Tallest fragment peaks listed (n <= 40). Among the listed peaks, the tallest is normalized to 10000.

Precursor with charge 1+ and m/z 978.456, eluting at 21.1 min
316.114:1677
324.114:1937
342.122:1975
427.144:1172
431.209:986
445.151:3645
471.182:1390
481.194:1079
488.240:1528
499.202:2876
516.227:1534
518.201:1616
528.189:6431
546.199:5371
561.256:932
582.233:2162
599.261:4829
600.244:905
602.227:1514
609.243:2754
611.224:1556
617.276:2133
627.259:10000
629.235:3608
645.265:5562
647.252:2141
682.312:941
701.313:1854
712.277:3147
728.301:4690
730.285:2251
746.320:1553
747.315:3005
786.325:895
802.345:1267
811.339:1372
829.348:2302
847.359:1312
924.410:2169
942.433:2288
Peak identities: b(3)+ +GEE 316.114, b(4)+ +E 445.151, b(5)+ +T 546.199, b(6)+ +V 645.265, b(7)+ +T 746.320, b(8)+ +T 847.359, b(4)-H2O+ 427.144, b(5)-H2O+ 528.189, b(6)-H2O+ 627.259, b(7)-H2O+ 728.301, b(8)-H2O+ 829.348, a(5)+ 518.201, a(6)+ 617.276, internal ETVT 431.209
Candidate: GEEETVTTL
Certainty: firm, 99%
Modifications: none
Monoisotopic mass: 977.4553 Da
Intensity explained: 48%
Cleavages seen: 6 of 8
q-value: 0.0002
Source protein: Erbin (ERBIN, Q96RT1)
Measured neutral mass: 977.449 Da

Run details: The sample comes from Homo sapiens. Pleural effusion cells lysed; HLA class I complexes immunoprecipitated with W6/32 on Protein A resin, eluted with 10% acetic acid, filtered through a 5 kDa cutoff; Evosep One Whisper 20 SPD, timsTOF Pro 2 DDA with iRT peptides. Sample conditions: material: pleural effusion cells; clinical group: epithelioid malignant pleural mesothelioma; extract: HLA class I peptides (W6/32 immunoprecipitation). These peptides were analyzed without prior protease digestion. Instrument = Bruker Daltonics timsTOF series.